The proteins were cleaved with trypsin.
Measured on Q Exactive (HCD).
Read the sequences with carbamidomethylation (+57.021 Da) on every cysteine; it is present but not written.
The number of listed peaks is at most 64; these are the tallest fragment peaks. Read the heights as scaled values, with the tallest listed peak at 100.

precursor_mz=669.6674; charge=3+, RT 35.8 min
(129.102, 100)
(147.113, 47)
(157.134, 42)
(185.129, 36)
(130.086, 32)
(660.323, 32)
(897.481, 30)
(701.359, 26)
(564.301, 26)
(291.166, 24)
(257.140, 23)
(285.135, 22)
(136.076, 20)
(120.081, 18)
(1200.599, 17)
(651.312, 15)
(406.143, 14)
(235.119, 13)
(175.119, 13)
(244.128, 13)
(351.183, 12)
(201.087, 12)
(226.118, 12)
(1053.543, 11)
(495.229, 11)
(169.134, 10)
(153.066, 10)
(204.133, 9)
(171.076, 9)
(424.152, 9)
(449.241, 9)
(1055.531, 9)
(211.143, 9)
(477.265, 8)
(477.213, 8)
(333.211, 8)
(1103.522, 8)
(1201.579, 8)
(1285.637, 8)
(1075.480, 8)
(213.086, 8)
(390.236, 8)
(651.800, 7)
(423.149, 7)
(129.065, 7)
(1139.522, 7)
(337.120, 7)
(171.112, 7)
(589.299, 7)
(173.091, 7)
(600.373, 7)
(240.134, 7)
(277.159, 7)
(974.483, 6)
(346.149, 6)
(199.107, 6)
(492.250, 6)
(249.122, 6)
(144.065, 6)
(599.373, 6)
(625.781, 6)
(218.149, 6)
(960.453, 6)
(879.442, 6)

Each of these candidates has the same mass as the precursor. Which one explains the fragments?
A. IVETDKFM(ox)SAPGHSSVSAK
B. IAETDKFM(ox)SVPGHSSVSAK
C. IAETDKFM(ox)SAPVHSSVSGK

The answer is C.

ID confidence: 0.99
Fragment ions:
mz,ion
147.113,y1
204.133,y2
291.166,y3
390.236,y4
477.265,y5
564.301,y6
701.359,y7
351.183,y7 2+
897.481,y9
449.241,y9 2+
185.129,b2
129.102,y1-H2O
130.086,y1-NH3
157.134,a2
226.118,int. VSG-H2O
244.128,int. VSG
120.081,Imm-F